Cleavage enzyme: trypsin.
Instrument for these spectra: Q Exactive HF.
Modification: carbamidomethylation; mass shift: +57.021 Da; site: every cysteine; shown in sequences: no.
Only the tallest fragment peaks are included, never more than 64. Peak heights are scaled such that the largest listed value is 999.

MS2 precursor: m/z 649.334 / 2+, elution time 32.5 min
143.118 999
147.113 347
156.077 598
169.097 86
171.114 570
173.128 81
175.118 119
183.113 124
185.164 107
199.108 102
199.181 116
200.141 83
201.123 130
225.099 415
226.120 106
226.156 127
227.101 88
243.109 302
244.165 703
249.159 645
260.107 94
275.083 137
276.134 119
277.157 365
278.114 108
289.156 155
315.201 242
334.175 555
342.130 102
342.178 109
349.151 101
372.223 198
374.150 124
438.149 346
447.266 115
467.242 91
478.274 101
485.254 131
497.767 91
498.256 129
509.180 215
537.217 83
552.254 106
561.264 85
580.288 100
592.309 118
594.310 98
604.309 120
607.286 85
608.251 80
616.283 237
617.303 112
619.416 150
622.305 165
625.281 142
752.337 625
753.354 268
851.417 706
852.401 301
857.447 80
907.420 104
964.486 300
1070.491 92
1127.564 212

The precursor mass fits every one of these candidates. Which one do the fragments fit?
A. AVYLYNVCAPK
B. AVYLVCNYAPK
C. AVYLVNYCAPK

Chosen: B (AVYLVCNYAPK). Number of matched b and y ions: 9 for A, 12 for B and 10 for C.

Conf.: almost certain
Peak annotations:
a2: 143.118
y1: 147.113
internal AP: 169.097
b2: 171.114
y2-H2O: 226.156
y2: 244.165
internal YL-CO: 249.159
internal VC: 260.107
internal CN: 275.083
internal YL: 277.157
internal NY: 278.114
y3: 315.201
b3: 334.175
internal NYA: 349.151
internal VCN: 374.150
b4: 447.266
y4: 478.274
internal CNYA: 509.180
y5: 592.309
y6: 752.337
y7: 851.417
y8: 964.486
y9: 1127.564